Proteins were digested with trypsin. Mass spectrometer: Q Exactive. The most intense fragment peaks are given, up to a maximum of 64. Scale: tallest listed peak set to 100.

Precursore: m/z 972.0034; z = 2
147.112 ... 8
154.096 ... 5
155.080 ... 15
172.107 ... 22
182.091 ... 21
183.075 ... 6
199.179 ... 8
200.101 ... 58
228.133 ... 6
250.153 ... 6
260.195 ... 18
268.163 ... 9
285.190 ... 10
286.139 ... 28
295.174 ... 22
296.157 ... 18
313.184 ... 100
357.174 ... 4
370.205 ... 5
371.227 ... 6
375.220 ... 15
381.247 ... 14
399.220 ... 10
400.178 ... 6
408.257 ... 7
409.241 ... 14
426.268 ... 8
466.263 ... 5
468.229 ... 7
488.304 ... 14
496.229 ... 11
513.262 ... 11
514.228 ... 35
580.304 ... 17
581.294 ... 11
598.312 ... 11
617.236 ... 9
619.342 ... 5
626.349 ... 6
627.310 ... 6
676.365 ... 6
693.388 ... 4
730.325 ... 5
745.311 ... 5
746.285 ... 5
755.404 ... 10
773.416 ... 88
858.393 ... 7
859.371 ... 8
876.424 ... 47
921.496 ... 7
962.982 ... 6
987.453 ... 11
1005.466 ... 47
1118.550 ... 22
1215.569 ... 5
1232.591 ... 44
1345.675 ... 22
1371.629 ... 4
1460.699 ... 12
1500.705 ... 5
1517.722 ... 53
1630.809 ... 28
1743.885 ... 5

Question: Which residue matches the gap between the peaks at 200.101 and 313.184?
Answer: With a residue mass of 113.084, leucine or isoleucine (L/I) matches the gap of 113.083.

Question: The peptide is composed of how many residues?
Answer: Its length is 18 residues.

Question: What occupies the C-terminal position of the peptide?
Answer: K, that is, lysine.

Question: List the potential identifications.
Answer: QAIIGDINIECPGMLDLK (high)

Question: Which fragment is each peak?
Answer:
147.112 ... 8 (y1)
154.096 ... 5 (?)
155.080 ... 15 (internal PG)
172.107 ... 22 (a2)
182.091 ... 21 (b2-H2O)
183.075 ... 6 (b2-NH3)
199.179 ... 8 (?)
200.101 ... 58 (b2)
228.133 ... 6 (internal IN)
250.153 ... 6 (?)
260.195 ... 18 (y2)
268.163 ... 9 (?)
285.190 ... 10 (a3)
286.139 ... 28 (internal IGD)
295.174 ... 22 (b3-H2O)
296.157 ... 18 (b3-NH3)
313.184 ... 100 (b3)
357.174 ... 4 (internal NIE)
370.205 ... 5 (?)
371.227 ... 6 (?)
375.220 ... 15 (y3)
381.247 ... 14 (?)
399.220 ... 10 (internal IIGD)
400.178 ... 6 (internal GDIN)
408.257 ... 7 (b4-H2O)
409.241 ... 14 (b4-NH3)
426.268 ... 8 (b4)
466.263 ... 5 (b5-NH3)
468.229 ... 7 (?)
488.304 ... 14 (y4)
496.229 ... 11 (?)
513.262 ... 11 (?)
514.228 ... 35 (internal PGMLD)
580.304 ... 17 (b6-H2O)
581.294 ... 11 (b6-NH3)
598.312 ... 11 (b6)
617.236 ... 9 (?)
619.342 ... 5 (y5)
626.349 ... 6 (?)
627.310 ... 6 (internal PGMLDL)
676.365 ... 6 (y6)
693.388 ... 4 (b7-H2O)
730.325 ... 5 (?)
745.311 ... 5 (?)
746.285 ... 5 (?)
755.404 ... 10 (y7-H2O)
773.416 ... 88 (y7)
858.393 ... 7 (?)
859.371 ... 8 (?)
876.424 ... 47 (y8)
921.496 ... 7 (b9-NH3)
962.982 ... 6 (precursor-H2O(2+))
987.453 ... 11 (y9-H2O)
1005.466 ... 47 (y9)
1118.550 ... 22 (y10)
1215.569 ... 5 (y11-NH3)
1232.591 ... 44 (y11)
1345.675 ... 22 (y12)
1371.629 ... 4 (?)
1460.699 ... 12 (y13)
1500.705 ... 5 (y14-NH3)
1517.722 ... 53 (y14)
1630.809 ... 28 (y15)
1743.885 ... 5 (y16)

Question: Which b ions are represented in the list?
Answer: b2, b3, b4 and b6.

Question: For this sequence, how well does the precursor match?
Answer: The expected m/z is 972.0025, making the error +1.0 ppm.

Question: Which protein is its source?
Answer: Acyl-CoA-binding domain-containing protein 7 (ACBD7, A0A1D5QHH2, Macaca mulatta), residues 35 to 52 (not unique: other genes encoding it, 1).

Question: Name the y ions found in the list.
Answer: y1, y2, y3, y4, y5, y6, y7, y8, y9, y10, y11, y12, y13, y14, y15 and y16.